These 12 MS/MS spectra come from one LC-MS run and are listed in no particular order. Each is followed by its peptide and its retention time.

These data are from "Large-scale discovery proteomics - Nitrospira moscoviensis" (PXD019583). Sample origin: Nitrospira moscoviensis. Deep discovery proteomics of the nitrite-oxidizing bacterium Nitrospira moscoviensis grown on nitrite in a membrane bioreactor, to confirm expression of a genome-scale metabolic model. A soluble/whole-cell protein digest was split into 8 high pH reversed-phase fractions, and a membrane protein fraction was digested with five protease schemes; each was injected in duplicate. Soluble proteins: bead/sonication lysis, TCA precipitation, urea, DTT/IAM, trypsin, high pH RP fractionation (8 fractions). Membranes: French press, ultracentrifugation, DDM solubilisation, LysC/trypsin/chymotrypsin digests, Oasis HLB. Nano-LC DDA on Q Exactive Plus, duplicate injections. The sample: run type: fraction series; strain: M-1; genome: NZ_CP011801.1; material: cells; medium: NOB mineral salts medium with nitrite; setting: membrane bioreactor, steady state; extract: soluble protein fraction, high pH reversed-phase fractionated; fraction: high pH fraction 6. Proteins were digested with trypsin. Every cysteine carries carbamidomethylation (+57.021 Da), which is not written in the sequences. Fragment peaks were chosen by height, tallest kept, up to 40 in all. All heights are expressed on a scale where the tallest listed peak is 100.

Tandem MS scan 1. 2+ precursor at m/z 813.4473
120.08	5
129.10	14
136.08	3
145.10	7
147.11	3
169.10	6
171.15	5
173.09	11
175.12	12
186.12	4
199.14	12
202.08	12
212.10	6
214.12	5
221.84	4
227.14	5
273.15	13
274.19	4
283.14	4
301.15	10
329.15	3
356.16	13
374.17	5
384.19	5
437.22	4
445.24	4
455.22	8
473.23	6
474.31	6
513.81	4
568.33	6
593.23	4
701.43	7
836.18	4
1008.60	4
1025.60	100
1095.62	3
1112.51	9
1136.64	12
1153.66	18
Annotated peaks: 175.12 = y1 +R | 274.19 = y2 +V | 474.31 = y4 +SL | 701.43 = y6 +NL | 1025.60 = y9 +PNL | 1153.66 = y10 +Q | 173.09 = b2 +TA | 374.17 = b5 +SGG | 473.23 = b6 +V | 1136.64 = y10-NH3 | 568.33 = y10-H2O++ | 356.16 = b5-H2O | 455.22 = b6-H2O | 145.10 = a2 | 445.24 = a6 | 202.08 = SGG internal | 212.10 = PN internal | 214.12 = GGV internal | 301.15 = SGGV internal
Proposed peptide: TASGGVQPNLNLSLVR, 99%
tR = 62.8 min

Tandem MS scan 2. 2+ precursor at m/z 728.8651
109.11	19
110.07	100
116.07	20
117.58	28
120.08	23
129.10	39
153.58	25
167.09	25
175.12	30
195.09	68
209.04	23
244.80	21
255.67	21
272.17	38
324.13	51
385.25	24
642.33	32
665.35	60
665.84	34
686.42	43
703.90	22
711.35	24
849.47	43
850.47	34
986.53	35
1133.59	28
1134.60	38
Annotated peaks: 175.12 = y1 +R | 272.17 = y2 +P | 385.25 = y3 +I | 686.42 = y6 +STL | 849.47 = y7 +Y | 986.53 = y8 +H | 1133.59 = y9 +F | 195.09 = b2 +GH | 324.13 = b3 +E | 167.09 = a2 | 110.07 = H immonium | 120.08 = F immonium | 1134.60 = y9 iso1
Proposed peptide: GHEFHYSTLIPR, 99%
tR = 44.3 min

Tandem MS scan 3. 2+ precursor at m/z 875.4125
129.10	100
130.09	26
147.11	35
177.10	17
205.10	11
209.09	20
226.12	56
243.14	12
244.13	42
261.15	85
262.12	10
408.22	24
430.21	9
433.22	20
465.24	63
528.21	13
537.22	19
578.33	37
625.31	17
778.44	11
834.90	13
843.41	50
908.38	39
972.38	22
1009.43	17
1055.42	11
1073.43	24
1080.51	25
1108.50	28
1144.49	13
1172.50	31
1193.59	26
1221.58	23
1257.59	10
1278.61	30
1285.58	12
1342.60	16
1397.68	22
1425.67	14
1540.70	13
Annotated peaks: 147.11 = y1 +K | 261.15 = y2 +N | 408.22 = y3 +F | 465.24 = y4 +G | 578.33 = y5 +L | 778.44 = y7 +TV | 433.22 = b3 +RFE | 972.38 = b7 | 1073.43 = b8 +T | 537.22 = b8++ | 1172.50 = b9 +V | 1285.58 = b10 +L | 1342.60 = b11 +G | 129.10 = y1-H2O | 130.09 = y1-NH3 | 243.14 = y2-H2O | 244.13 = y2-NH3 | 908.38 = b7-CH4SO | 1009.43 = b8-CH4SO | 1055.42 = b8-H2O | 528.21 = b8-H2O++ | 1108.50 = b9-CH4SO | 1221.58 = b10-CH4SO | 1278.61 = b11-CH4SO | 1425.67 = b12-CH4SO | 1257.59 = a10 | 843.41 = prec-CH4SO++ | 177.10 = GF-CO internal | 205.10 = GF internal | 262.12 = FN internal
Proposed peptide: RFEM[Oxidation]YNDTVLGFNK, 99%
tR = 56.4 min

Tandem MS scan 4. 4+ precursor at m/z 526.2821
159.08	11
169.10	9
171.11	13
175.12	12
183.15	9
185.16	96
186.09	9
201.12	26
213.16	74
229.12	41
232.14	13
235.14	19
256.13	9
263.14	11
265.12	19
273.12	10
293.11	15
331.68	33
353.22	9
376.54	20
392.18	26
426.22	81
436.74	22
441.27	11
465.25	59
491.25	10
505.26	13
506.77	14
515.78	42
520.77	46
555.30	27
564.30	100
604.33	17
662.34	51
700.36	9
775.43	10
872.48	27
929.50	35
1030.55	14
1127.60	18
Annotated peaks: 175.12 = y1 +R | 232.14 = y2 +G | 426.22 = y4 +GH | 662.34 = y6 +HV | 331.68 = y6++ | 775.43 = y7 +L | 872.48 = y8 +P | 436.74 = y8++ | 929.50 = y9 +G | 465.25 = y9++ | 1030.55 = y10 +T | 515.78 = y10++ | 1127.60 = y11 +P | 564.30 = y11++ | 376.54 = y11+++ | 700.36 = y14++ +SAN | 213.16 = b2 +VL | 441.27 = b4 +VE | 604.33 = b5 +Y | 506.77 = y10-H2O++ | 555.30 = y11-H2O++ | 185.16 = a2 | 159.08 = SA internal | 186.09 = AN internal | 201.12 = VE-CO internal | 229.12 = VE internal | 235.14 = YV-CO internal | 256.13 = PTG internal | 263.14 = YV internal | 265.12 = EY-CO internal | 273.12 = SAN internal | 293.11 = EY internal | 392.18 = VEY internal | 491.25 = VEYV internal | 505.26 = LVEY internal
Proposed peptide: VLVEYVSANPTGPLHVGHGR, 99%
tR = 53.5 min

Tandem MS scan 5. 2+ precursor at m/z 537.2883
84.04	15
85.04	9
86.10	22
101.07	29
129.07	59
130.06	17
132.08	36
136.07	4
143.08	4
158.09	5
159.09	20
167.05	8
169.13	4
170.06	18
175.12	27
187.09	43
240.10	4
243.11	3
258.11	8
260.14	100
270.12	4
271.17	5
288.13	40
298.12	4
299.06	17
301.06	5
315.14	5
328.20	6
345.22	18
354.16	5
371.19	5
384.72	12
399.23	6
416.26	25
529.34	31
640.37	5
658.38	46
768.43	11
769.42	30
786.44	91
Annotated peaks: 175.12 = y1 +R | 345.22 = y3 +GL | 416.26 = y4 +A | 529.34 = y5 +L | 658.38 = y6 +E | 786.44 = y7 +Q | 288.13 = b2 +TW | 158.09 = y1-NH3 | 271.17 = y2-NH3 | 328.20 = y3-NH3 | 399.23 = y4-NH3 | 640.37 = y6-H2O | 768.43 = y7-H2O | 769.42 = y7-NH3 | 384.72 = y7-H2O++ | 270.12 = b2-H2O | 260.14 = a2 | 129.07 = AG internal | 240.10 = QE-H2O internal | 258.11 = QE internal | 315.14 = WQ internal | 371.19 = QEL internal | 84.04 = E-H2O immonium | 86.10 = L/I immonium | 101.07 = Q immonium | 159.09 = W immonium
Proposed peptide: TWQELAGLR, 99%
tR = 63.1 min

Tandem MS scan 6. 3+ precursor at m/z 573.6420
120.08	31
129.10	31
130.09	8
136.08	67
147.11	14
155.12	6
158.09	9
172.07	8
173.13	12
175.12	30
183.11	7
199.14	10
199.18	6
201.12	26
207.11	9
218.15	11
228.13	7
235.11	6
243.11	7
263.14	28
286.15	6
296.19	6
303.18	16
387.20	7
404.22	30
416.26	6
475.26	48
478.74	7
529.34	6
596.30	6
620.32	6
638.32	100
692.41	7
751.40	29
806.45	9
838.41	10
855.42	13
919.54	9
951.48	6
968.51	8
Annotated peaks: 175.12 = y1 +R | 303.18 = y3 +GA | 404.22 = y4 +T | 475.26 = y5 +A | 638.32 = y6 +Y | 751.40 = y7 +L | 201.12 = b2 +LS | 855.42 = b9 | 968.51 = b10 +L | 158.09 = y1-NH3 | 286.15 = y3-NH3 | 387.20 = y4-NH3 | 620.32 = y6-H2O | 183.11 = b2-H2O | 296.19 = b3-H2O | 596.30 = b6-NH3 | 838.41 = b9-NH3 | 951.48 = b10-NH3 | 173.13 = a2 | 172.07 = GN internal | 207.11 = YA-CO internal | 228.13 = NL internal | 235.11 = YA internal | 243.11 = NQ internal | 136.08 = Y immonium
Proposed peptide: LSLGNQAGNLLYATGAR, 99%
tR = 72.0 min

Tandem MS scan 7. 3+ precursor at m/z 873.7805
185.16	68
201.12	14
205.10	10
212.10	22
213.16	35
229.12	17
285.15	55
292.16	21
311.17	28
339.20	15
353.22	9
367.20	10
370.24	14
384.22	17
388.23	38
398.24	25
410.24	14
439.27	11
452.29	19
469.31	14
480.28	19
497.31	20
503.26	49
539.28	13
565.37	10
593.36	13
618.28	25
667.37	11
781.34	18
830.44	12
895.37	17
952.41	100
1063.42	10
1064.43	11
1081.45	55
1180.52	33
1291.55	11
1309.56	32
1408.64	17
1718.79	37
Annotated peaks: 388.23 = y3 +VNR | 503.26 = y4 +D | 618.28 = y5 +D | 781.34 = y6 +Y | 952.41 = y8 +GN | 1081.45 = y9 +E | 1180.52 = y10 +V | 1309.56 = y11 +E | 1408.64 = y12 +V | 1718.79 = y15 +PNV | 213.16 = b2 +VL | 384.22 = b4 +GN | 497.31 = b5 +L | 1291.55 = y11-H2O | 367.20 = b4-NH3 | 480.28 = b5-NH3 | 593.36 = b6-NH3 | 185.16 = a2 | 469.31 = a5 | 201.12 = VE-CO internal | 212.10 = PN internal | 229.12 = VE internal | 285.15 = LGN internal | 292.16 = YK internal | 311.17 = PNV internal | 398.24 = LGNL internal | 410.24 = PNVV internal | 439.27 = KPNV internal | 539.28 = PNVVE internal
Proposed peptide: VLGNLIYKPNVVEVEGNYDDVNR, 99%
tR = 74.9 min

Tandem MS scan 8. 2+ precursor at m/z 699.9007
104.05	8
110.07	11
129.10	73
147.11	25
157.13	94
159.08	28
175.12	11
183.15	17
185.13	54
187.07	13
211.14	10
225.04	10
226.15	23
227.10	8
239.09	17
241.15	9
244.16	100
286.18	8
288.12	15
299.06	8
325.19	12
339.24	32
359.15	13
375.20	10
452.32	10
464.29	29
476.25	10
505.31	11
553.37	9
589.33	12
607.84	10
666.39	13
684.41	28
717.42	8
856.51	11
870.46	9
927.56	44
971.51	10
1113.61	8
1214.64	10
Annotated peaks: 147.11 = y1 +K | 244.16 = y2 +P | 375.20 = y3 +M | 476.25 = y4 +T | 589.33 = y5 +I | 717.42 = y6 +K | 927.56 = y8 +PL | 464.29 = y8++ | 607.84 = y11++ +TGE | 185.13 = b2 +AL | 286.18 = b3 +T | 129.10 = y1-H2O | 226.15 = y2-H2O | 325.19 = b4-H2O | 157.13 = a2 | 159.08 = TG internal | 183.15 = PL-CO internal | 187.07 = GE internal | 211.14 = PL internal | 227.10 = EP internal | 288.12 = TGE internal | 339.24 = PLK internal | 452.32 = PLKI internal | 553.37 = PLKIT internal | 684.41 = PLKITM internal | 104.05 = M immonium
Proposed peptide: ALTGEPLKITMPK, 99%
tR = 52.0 min

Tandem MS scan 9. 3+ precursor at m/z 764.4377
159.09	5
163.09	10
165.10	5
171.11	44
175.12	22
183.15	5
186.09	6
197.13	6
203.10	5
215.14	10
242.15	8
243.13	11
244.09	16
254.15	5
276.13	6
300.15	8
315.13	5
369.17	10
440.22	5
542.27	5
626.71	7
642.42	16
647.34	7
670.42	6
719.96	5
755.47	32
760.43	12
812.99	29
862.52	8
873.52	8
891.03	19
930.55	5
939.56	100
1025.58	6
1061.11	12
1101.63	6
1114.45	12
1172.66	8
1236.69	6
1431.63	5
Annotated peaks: 175.12 = y1 +R | 642.42 = y6 | 670.42 = y12++ | 719.96 = y13++ +V | 755.47 = y14++ +A | 812.99 = y15++ +D | 862.52 = y16++ +V | 891.03 = y17++ +G | 939.56 = y18++ +P | 1025.58 = y20++ +GD | 1061.11 = y21++ +A | 171.11 = b2 +AV | 242.15 = b3 +A | 930.55 = y18-H2O++ | 1101.63 = y22-H2O++ | 197.13 = TI-H2O internal | 215.14 = TI internal | 244.09 = AGD internal | 254.15 = PGV internal | 369.17 = DPGV internal
Proposed peptide: AVAGDPGVDAVLVTIRDGVLVVR, 99%
tR = 100.9 min

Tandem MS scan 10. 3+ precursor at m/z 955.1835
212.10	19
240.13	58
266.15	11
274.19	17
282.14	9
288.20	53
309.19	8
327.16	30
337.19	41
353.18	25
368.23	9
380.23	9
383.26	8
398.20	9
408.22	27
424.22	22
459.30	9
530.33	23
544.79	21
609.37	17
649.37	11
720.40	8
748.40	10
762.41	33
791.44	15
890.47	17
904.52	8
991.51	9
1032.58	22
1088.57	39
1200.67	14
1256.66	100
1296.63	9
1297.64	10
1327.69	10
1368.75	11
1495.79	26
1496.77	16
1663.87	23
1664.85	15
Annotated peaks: 288.20 = y2 +LR | 762.41 = y6 | 890.47 = y8 +GA | 991.51 = y9 +T | 1088.57 = y10 +P | 544.79 = y10++ | 1256.66 = y12 +PA | 1327.69 = y13 +A | 1495.79 = y15 +PA | 748.40 = y15++ | 1663.87 = y17 +PA | 282.14 = b3 +[Gln->pyro-Glu]-QAV | 353.18 = b4 +A | 424.22 = b5 +A | 649.37 = b7 +KP | 720.40 = b8 +A | 791.44 = b9 +A | 904.52 = b10 +I | 1032.58 = b11 +Q | 1200.67 = b13 +PA | 1368.75 = b15 +PA | 408.22 = y7-H2O++ | 240.13 = PAA internal | 266.15 = PAP internal | 327.16 = APTG internal | 337.19 = PAPA internal | 368.23 = AAKP internal
Proposed peptide: [Gln->pyro-Glu]-QAVAAKPAAIQPAPAPAAPAPTGAPVYDLR, 99%
tR = 72.5 min

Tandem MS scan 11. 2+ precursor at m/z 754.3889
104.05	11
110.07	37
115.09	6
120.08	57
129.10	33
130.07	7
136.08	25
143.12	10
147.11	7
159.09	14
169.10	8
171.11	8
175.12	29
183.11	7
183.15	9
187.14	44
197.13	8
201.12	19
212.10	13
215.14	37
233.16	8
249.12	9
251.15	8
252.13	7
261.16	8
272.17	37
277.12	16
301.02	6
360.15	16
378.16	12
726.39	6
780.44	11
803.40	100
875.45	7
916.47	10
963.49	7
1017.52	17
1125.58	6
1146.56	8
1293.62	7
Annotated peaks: 175.12 = y1 +R | 272.17 = y2 +P | 803.40 = y7 | 916.47 = y8 +L | 1017.52 = y9 +T | 1146.56 = y10 +E | 1293.62 = y11 +F | 215.14 = b2 +TL | 197.13 = b2-H2O | 187.14 = a2 | 233.16 = LF-CO internal | 249.12 = FT internal | 261.16 = LF internal | 277.12 = FE internal | 360.15 = FET-H2O internal | 378.16 = FET internal | 120.08 = F immonium
Proposed peptide: TLFETLPGFTEPR, 99%
tR = 82.6 min

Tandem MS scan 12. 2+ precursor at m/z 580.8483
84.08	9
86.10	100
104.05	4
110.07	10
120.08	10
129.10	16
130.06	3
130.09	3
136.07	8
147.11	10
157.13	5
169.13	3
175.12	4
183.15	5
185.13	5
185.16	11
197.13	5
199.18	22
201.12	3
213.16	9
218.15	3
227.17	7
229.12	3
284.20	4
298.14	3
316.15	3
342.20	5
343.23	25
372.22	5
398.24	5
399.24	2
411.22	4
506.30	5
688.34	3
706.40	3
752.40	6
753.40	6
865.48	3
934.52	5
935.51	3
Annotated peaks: 147.11 = y1 +K | 343.23 = y3 +PV | 506.30 = y4 +Y | 706.40 = y6 +SL | 934.52 = y8 +DL | 227.17 = b2 +IL | 342.20 = b3 +D | 129.10 = y1-H2O | 130.09 = y1-NH3 | 199.18 = a2 | 169.13 = PV-CO internal | 197.13 = PV internal | 201.12 = LS internal | 229.12 = LD internal | 298.14 = DLS-H2O internal | 316.15 = DLS internal | 84.08 = K-NH3 immonium | 86.10 = L/I immonium | 136.07 = Y immonium
Proposed peptide: ILDLSLYPVK, 99%
tR = 74.3 min